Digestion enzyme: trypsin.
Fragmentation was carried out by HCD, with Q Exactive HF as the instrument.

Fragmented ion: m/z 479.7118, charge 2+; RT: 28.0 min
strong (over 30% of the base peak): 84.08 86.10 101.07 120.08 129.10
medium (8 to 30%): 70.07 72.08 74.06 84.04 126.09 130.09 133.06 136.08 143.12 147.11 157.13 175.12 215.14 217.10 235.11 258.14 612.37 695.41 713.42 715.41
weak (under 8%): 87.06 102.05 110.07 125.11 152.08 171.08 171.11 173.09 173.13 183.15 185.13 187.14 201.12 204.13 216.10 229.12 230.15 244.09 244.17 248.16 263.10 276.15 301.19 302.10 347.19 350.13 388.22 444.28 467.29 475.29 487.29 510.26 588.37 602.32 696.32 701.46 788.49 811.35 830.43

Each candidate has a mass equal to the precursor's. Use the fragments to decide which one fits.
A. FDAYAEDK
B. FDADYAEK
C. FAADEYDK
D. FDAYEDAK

B fits best. b and y ions matched in the spectrum: 4 for A, 7 for B, 2 for C and 4 for D.

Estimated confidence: high, 99%
Annotated peaks: 84.04 E-H2O immonium, 84.08 K-NH3 immonium, 102.05 E immonium, 120.08 F immonium, 129.10 y1-H2O, 130.09 y1-NH3, 136.08 Y immonium, 147.11 y1, 235.11 a2, 258.14 y2-H2O, 263.10 b2, 276.15 y2, 302.10 int(DAD), 347.19 y3, 350.13 int(ADY), 510.26 y4, 696.32 y6, 811.35 y7